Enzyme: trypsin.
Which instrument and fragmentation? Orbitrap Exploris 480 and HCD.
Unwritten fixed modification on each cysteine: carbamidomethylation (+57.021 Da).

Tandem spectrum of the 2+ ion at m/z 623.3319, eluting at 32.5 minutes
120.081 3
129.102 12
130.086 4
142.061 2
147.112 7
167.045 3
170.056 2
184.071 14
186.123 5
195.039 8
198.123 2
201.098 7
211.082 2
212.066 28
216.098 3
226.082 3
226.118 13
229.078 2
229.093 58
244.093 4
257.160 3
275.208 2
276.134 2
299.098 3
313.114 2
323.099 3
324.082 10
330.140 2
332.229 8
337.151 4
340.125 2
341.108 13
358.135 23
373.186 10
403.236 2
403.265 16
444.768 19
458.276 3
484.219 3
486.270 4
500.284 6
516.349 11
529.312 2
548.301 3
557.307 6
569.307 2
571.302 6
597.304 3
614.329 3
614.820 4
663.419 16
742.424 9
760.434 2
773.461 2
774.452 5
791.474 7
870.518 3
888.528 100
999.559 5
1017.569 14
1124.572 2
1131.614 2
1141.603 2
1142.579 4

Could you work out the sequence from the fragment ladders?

Taking the precursor at m/z 623.3319 with its charge of 2+, we get a neutral mass of 1244.649 Da.

y series from the C-terminal end, starting value H2O + H+ (19.018):
y1 147.112: +128.094 = K
y2 275.208: +128.096 = K
y3 332.229: +57.021 = G
y4 403.265: +71.036 = A
y5 516.349: +113.084 = L/I
y6 663.419: +147.070 = F
y7 791.474: +128.055 = Q
y8 888.528: +97.054 = P
y9 1017.569: +129.041 = E
y10 1131.614: +114.045 = N
Last y ion to MH+: 114.04 = N

Take a proton (1.007) as the start and read the b series from the N-terminus:
b2 229.093: +228.086 = a gap that fits M + P, or N + N (order open)
b3 358.135: +129.042 = E

Spectrum assigned to NNEPQFLAGKK (calc. 1244.651 Da). Telling L from I takes more than these masses.

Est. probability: 99%
Annotated peaks: 888.53 -> y8 | 229.09 -> b2 | 212.07 -> b2-NH3 | 358.14 -> b3 | 444.77 -> y8²⁺ | 663.42 -> y6 | 403.27 -> y4 | 1017.57 -> y9 | 226.12 -> int. PQ | 341.11 -> b3-NH3 | 129.10 -> y1-H2O | 516.35 -> y5 | 373.19 -> int. PQF | 332.23 -> y3 | 147.11 -> y1 | 791.47 -> y7 | 201.10 -> a2 | 500.28 -> y9-H2O²⁺ | 557.31 -> y10-H2O²⁺ | 186.12 -> int. GK | 999.56 -> y9-H2O | 774.45 -> y7-NH3 | 614.82 -> precursor-NH3²⁺ | 486.27 -> int. PQFL | 130.09 -> y1-NH3 | 244.09 -> int. NE | 120.08 -> imm(F) | 226.08 -> int. NE-H2O | 216.10 -> int. NE-CO | 614.33 -> precursor-H2O²⁺ | 257.16 -> int. AGK | 340.13 -> b3-H2O | 211.08 -> b2-H2O | 275.21 -> y2 | 330.14 -> a3 | 198.12 -> int. PQ-CO | 276.13 -> int. QF | 1131.61 -> y10